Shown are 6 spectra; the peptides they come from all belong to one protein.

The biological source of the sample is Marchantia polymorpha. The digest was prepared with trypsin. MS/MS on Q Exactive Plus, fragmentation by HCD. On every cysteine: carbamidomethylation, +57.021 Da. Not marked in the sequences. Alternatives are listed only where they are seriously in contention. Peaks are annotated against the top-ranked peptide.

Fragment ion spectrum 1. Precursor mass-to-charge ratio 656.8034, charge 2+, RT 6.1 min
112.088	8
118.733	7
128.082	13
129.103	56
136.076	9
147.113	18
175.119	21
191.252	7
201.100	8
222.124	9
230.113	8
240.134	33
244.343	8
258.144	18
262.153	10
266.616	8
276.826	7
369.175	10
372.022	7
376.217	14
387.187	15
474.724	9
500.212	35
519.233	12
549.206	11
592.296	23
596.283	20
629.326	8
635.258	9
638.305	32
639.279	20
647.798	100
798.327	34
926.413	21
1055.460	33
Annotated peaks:
175.119 → y1
262.153 → y2
635.258 → y5
798.327 → y6
926.413 → y7
1055.460 → y8
258.144 → b2
387.187 → b3
519.233 → y8-H2O 2+
240.134 → b2-H2O
369.175 → b3-H2O
647.798 → p-H2O 2+
112.088 → imm. R-NH3
136.076 → imm. Y
Best candidate: EKEKYDEESR
Confidence in the match: 99%
Close rivals: none close

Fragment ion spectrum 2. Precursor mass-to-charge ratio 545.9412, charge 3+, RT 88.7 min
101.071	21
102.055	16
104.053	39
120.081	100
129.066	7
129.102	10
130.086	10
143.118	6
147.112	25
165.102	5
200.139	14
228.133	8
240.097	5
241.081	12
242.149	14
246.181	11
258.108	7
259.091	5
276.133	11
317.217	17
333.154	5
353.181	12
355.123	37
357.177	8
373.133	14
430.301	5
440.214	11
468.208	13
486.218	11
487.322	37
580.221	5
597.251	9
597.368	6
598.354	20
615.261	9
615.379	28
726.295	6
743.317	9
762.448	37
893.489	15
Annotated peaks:
147.112 → y1
246.181 → y2
317.217 → y3
430.301 → y4
487.322 → y5
615.379 → y6
762.448 → y7
893.489 → y8
259.091 → b2
373.133 → b3
486.218 → b4
615.261 → b5
743.317 → b6
129.102 → y1-H2O
130.086 → y1-NH3
598.354 → y6-NH3
241.081 → b2-H2O
355.123 → b3-H2O
468.208 → b4-H2O
597.251 → b5-H2O
726.295 → b6-NH3
102.055 → a1
200.139 → internal NL-CO
228.133 → internal NL
240.097 → internal EQ-H2O
242.149 → internal GIA
258.108 → internal EQ
276.133 → internal FQ
333.154 → internal FQG
357.177 → internal ENL
101.071 → imm. Q
104.053 → imm. M
120.081 → imm. F
Best candidate: EENLEQMFQGIAVK
Confidence in the match: 99%
Close rivals: none close

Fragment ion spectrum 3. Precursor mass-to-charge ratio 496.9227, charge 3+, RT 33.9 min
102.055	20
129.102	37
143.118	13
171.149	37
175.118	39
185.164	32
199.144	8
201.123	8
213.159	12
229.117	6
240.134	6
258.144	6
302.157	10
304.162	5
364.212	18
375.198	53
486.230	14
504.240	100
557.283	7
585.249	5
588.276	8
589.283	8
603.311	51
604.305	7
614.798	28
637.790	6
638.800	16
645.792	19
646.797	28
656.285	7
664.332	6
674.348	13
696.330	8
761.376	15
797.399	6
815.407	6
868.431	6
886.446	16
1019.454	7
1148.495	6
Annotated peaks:
175.118 → y1
304.162 → y2
375.198 → y3
504.240 → y4
603.311 → y5
302.157 → y5 2+
674.348 → y6
761.376 → y7
1019.454 → y9
1148.495 → y10
638.800 → y11 2+
213.159 → b2
815.407 → b7
886.446 → b8
486.230 → y4-H2O
797.399 → b7-H2O
868.431 → b8-H2O
185.164 → a2
201.123 → internal VE-CO
229.117 → internal VE
240.134 → internal KE-H2O
258.144 → internal KE
102.055 → imm. E
Best candidate: IVKEEESAVEAER
Confidence in the match: 99%
Close rivals: none close

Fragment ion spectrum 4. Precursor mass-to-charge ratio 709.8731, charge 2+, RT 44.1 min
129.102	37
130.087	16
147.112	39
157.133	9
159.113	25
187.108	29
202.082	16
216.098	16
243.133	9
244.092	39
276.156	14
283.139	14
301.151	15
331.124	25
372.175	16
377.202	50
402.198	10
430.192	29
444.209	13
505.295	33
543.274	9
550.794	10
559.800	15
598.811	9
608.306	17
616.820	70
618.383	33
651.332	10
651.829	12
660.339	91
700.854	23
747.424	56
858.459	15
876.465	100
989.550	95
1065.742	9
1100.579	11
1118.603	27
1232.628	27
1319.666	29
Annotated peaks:
147.112 → y1
276.156 → y2
377.202 → y3
505.295 → y4
618.383 → y5
747.424 → y6
876.465 → y7
989.550 → y8
1118.603 → y9
559.800 → y9 2+
1232.628 → y10
616.820 → y10 2+
1319.666 → y11
660.339 → y11 2+
187.108 → b2
301.151 → b3
430.192 → b4
543.274 → b5
129.102 → y1-H2O
130.087 → y1-NH3
858.459 → y7-H2O
1100.579 → y9-H2O
550.794 → y9-H2O 2+
608.306 → y10-NH3 2+
651.332 → y11-H2O 2+
651.829 → y11-NH3 2+
283.139 → b3-H2O
159.113 → a2
402.198 → a4
202.082 → internal SN
216.098 → internal NE-CO
243.133 → internal EL
244.092 → internal NE
331.124 → internal SNE
372.175 → internal ELE
444.209 → internal SNEL
Best candidate: VSNELEELKTEK
Confidence in the match: 99%
Close rivals: none close

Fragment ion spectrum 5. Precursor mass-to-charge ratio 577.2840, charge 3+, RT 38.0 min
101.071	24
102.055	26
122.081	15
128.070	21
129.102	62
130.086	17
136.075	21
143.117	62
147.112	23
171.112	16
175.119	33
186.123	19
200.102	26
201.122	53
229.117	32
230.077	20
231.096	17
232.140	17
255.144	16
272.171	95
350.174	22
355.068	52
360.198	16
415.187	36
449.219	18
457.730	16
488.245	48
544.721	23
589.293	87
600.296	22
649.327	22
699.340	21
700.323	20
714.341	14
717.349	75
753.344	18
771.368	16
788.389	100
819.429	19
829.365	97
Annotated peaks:
175.119 → y1
272.171 → y2
488.245 → y4
589.293 → y5
717.349 → y6
788.389 → y7
186.123 → b2
600.296 → b6
714.341 → b7
829.365 → b8
415.187 → b8 2+
255.144 → y2-NH3
699.340 → y6-H2O
700.323 → y6-NH3
350.174 → y6-H2O 2+
771.368 → y7-NH3
200.102 → internal AQ
201.122 → internal EV-CO
229.117 → internal EV
230.077 → internal ND
101.071 → imm. Q
102.055 → imm. E
Best candidate: GKDAEVNDIAQTSEPR
Confidence in the match: 99%
Close rivals: none close

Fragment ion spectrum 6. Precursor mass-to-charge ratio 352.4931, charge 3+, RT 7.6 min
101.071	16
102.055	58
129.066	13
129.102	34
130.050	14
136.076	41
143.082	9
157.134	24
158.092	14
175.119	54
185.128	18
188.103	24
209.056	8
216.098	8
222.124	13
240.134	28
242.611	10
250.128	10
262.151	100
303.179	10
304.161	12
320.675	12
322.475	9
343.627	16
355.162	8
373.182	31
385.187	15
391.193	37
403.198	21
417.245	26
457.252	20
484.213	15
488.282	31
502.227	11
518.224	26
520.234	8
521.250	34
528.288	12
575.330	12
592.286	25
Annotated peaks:
175.119 → y1
262.151 → y2
391.193 → y3
520.234 → y4
158.092 → y1-NH3
373.182 → y3-H2O
502.227 → y4-H2O
240.134 → b2-H2O
403.198 → b3-H2O
518.224 → b4-H2O
102.055 → a1
136.076 → imm. Y
Best candidate: EKYDEESR
Confidence in the match: 99%
Close rivals: none close

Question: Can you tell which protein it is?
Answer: Uncharacterized protein (AXG93_4751s1330, A0A176VHF4).

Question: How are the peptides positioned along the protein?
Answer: EENLEQMFQGIAVK (517-530), IVKEEESAVEAER (533-545), VSNELEELKTEK (668-679), EKEKYDEESR (699-708), EKYDEESR (701-708), GKDAEVNDIAQTSEPR (1104-1119).

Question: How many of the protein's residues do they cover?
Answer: The protein has 1469 residues and they cover 65 of them (4%).